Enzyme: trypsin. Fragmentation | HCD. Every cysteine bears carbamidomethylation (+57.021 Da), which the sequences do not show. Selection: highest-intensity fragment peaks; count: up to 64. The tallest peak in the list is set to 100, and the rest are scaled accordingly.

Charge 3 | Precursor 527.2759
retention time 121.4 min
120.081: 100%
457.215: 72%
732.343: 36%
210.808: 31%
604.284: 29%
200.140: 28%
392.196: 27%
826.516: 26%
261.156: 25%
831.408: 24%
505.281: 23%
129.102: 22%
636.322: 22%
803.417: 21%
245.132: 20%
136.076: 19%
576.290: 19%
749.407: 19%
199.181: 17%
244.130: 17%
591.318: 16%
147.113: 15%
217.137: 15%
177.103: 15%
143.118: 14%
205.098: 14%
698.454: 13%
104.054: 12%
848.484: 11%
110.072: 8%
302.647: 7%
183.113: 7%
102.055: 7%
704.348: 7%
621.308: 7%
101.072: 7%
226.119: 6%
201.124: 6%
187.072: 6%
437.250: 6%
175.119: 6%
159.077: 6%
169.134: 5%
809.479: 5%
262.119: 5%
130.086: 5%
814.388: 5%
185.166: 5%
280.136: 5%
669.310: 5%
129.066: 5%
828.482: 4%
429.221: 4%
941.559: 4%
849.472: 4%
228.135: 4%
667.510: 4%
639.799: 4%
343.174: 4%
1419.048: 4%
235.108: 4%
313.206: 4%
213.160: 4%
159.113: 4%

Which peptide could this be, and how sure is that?
#1 RGQ(deam)NFQVLMIMNK (confidence 85%)
#2 RGQN(deam)FQVLMIMNK (confidence 10%)
Too few site-determining ions to place the modification firmly.

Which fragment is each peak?
101.072 [Imm-Q] | 104.054 [Imm-M] | 120.081 [Imm-F] | 129.102 [y1-H2O] | 130.086 [y1-NH3] | 147.113 [y1] | 159.077 [GQ(deam)-CO internal] | 185.166 [VL-CO internal] | 187.072 [GQ(deam) internal] | 200.140 [QV-CO internal] | 213.160 [VL internal] | 217.137 [LM-CO internal] | 228.135 [QV internal] | 244.130 [y2-NH3] | 245.132 [LM internal] | 261.156 [y2] | 262.119 [NF internal] | 302.647 [b5++] | 343.174 [b3] | 392.196 [y3] | 429.221 [a4] | 457.215 [b4] | 505.281 [y4] | 576.290 [a5] | 604.284 [b5] | 636.322 [y5] | 704.348 [a6] | 732.343 [b6] | 749.407 [y6] | 803.417 [a7] | 814.388 [b7-NH3] | 831.408 [b7]

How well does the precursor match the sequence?
The calculated m/z is 527.2743, so the error is +3.0 ppm.